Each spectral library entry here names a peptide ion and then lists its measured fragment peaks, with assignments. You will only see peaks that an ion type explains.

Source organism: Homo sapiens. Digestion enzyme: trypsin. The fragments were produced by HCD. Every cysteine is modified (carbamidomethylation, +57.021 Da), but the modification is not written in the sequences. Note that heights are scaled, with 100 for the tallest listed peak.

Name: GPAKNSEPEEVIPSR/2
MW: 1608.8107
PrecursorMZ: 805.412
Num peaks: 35
127.087 14 a2
155.082 20 b2
158.093 1 y1-NH3
175.118 12 y1
198.124 3 a3
200.139 4 int AK
208.108 7 b3-H2O
226.119 22 b3
227.101 2 int EP
243.146 7 int KN
262.151 2 y2
297.193 10 int PAK
336.203 3 b4-H2O
341.193 2 y3-H2O
342.176 8 y3-NH3
354.213 14 b4
359.204 70 y3
450.245 6 b5-H2O
451.230 4 b5-NH3
459.219 3 int KNSE
468.255 9 b5
472.288 19 y4
538.266 3 b6-NH3
571.356 13 y5
666.324 6 b7-H2O
667.308 9 b7-NH3
684.335 18 b7
700.401 13 y6
926.494 100 y8
1055.536 13 y9
1138.536 6 b11
1142.574 36 y10
1239.595 9 y11-NH3
1251.628 9 b12
1256.618 41 y11
Chance of being right: 0.99